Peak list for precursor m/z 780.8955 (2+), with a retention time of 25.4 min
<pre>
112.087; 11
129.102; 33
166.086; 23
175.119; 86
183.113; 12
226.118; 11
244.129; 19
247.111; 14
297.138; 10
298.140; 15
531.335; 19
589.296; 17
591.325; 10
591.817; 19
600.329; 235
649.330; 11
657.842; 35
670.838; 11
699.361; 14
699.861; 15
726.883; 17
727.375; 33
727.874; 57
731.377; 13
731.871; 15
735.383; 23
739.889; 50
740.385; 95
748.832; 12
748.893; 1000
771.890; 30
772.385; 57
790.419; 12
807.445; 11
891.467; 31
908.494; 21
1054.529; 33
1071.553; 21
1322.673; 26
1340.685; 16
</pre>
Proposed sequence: VM[Oxidation]DKYTFELSRR [very high]
Molecular formula: C68H109N19O21S; Calculated monoisotopic mass: 1559.7766 Da; Explained intensity: 79%; Bonds covered: 7 of 11; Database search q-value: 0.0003; Precursor neutral mass: 1559.776 Da
Marked peaks:
748.89 → parent-CH4SO^2
600.33 → y9^2
175.12 → y1
772.39 → parent-NH3^2
657.84 → y10^2
1054.53 → y8-NH3
891.47 → y7-NH3
771.89 → parent-H2O^2
1322.67 → b11-CH4SO
1071.55 → y8
908.49 → y7
531.34 → y4
591.82 → y9-NH3^2
589.30 → b5-CH4SO
298.14 → b3-CH4SO
247.11 → b2
183.11 → b2-CH4SO
790.42 → y6-NH3
807.45 → y6
649.33 → y10-NH3^2
112.09 → immonium R-NH3
591.33 → y9-H2O^2

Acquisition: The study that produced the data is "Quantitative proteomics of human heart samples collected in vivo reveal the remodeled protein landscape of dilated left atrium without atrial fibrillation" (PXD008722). The sample was taken from Homo sapiens. Recorded for this sample: material: right atrium biopsy; clinical group: mitral valve regurgitation; fraction: 4. Peptides were generated by digestion with trypsin. Note that the data were acquired on Q Exactive with HCD fragmentation.